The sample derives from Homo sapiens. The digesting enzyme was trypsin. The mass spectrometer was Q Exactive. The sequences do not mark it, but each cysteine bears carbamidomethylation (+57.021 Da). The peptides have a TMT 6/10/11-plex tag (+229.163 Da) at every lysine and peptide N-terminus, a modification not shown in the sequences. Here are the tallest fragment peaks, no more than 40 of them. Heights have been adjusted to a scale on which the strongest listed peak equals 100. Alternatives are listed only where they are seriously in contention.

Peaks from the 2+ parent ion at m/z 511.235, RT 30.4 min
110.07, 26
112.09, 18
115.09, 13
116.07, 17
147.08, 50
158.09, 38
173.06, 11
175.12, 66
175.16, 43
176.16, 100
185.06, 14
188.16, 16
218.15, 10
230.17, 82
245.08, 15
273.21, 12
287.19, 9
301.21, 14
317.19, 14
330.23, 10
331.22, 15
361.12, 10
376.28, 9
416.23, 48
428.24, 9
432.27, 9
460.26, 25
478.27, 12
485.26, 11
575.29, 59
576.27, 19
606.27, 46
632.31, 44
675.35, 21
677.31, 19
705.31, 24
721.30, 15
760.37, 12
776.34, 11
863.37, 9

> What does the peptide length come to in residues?
8 amino acid residues.

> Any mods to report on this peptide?
Yes, as follows: deamidation on N3.

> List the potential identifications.
TEN(deam)GAGDQ, 99%

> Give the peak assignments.
147.08 = y(1); 331.22 = b(1); 460.26 = b(2); 575.29 = b(3); 632.31 = b(4); 760.37 = b(6); 245.08 = y(2)-NH3; 432.27 = a(2); 230.17 = tag ion

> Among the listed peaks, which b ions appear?
b1, b2, b3, b4 and b6.

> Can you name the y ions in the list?
y1.